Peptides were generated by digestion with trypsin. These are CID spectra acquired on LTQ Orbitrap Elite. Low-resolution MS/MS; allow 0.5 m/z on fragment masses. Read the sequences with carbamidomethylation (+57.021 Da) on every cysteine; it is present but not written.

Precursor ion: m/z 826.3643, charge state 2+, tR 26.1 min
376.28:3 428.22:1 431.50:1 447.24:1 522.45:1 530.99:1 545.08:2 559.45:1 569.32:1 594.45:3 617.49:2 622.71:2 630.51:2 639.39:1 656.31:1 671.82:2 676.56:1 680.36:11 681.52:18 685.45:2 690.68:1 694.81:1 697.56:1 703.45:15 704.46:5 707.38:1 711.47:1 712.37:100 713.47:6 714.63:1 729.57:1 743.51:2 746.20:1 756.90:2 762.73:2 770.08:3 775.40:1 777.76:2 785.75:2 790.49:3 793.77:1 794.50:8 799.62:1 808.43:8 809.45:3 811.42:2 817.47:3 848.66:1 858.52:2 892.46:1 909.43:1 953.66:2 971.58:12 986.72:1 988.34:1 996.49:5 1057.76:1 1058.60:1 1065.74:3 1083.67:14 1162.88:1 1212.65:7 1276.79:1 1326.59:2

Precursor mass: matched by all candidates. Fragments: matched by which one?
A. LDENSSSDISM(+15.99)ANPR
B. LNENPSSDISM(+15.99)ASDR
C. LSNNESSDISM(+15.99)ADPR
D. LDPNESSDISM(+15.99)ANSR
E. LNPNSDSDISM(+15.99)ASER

Select D (LDPNESSDISM(+15.99)ANSR).

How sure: 99%
Explained peaks:
376.28: y(3)
594.45: y(5)
681.52: y(6)
794.50: y(7)
996.49: y(9)
1083.67: y(10)
1212.65: y(11)
712.37: y(13)²⁺
770.08: y(14)²⁺
858.52: b(8)
971.58: b(9)
1065.74: y(10)-H2O
703.45: y(13)-H2O²⁺
817.47: precursor-H2O²⁺